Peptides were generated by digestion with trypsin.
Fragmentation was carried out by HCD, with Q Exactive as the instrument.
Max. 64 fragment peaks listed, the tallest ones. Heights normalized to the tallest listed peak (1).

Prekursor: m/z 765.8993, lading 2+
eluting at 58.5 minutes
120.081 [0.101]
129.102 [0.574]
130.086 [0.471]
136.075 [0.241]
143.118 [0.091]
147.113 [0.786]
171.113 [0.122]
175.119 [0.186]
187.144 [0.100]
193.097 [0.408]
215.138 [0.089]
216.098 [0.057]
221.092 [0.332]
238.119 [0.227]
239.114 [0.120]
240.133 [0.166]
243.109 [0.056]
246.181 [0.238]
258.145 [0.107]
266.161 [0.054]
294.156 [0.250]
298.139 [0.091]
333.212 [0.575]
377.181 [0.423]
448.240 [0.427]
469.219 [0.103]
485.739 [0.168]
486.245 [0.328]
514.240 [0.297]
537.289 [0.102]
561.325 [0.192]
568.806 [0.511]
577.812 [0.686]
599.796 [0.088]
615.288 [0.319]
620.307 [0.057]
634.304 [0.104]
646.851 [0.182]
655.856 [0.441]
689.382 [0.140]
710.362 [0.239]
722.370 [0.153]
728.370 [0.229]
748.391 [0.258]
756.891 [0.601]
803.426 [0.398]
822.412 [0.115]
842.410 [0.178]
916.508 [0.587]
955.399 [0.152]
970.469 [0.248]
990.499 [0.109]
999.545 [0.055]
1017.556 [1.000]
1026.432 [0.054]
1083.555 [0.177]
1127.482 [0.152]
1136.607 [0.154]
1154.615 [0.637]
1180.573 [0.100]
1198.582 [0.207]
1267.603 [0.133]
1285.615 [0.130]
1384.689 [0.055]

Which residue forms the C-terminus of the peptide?
Lysine, symbol K.

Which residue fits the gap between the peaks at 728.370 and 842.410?
The spacing of 114.040 matches asparagine (N), whose residue mass is 114.043.

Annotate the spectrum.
{"147.113": "y1 +K", "246.181": "y2 +V", "333.212": "y3 +S", "448.240": "y4 +D", "561.325": "y5 +I", "689.382": "y6 +Q", "803.426": "y7 +N", "916.508": "y8 +L", "1017.556": "y9 +T", "1154.615": "y10 +H", "577.812": "y10(2+)", "655.856": "y11(2+) +K[+27.9949]", "221.092": "b2 +GY", "377.181": "b3 +K[+27.9949]", "514.240": "b4 +H", "615.288": "b5 +T", "728.370": "b6 +L", "842.410": "b7 +N", "970.469": "b8 +Q", "485.739": "b8(2+)", "1083.555": "b9 +I", "1198.582": "b10 +D", "599.796": "b10(2+)", "1285.615": "b11 +S", "1384.689": "b12 +V", "129.102": "y1-H2O", "130.086": "y1-NH3", "999.545": "y9-H2O", "1136.607": "y10-H2O", "568.806": "y10-H2O(2+)", "646.851": "y11-H2O(2+)", "710.362": "b6-H2O", "1180.573": "b10-H2O", "1267.603": "b11-H2O", "634.304": "b11-H2O(2+)", "193.097": "a2", "486.245": "a4", "756.891": "precursor-H2O(2+)", "187.144": "internal TL-CO", "215.138": "internal TL", "239.114": "internal HT", "243.109": "internal NQ", "266.161": "internal K[+27.9949]H-CO", "294.156": "internal K[+27.9949]H", "136.075": "immonium Y"}

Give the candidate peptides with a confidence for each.
GYK[+27.9949]HTLNQIDSVK - 0.90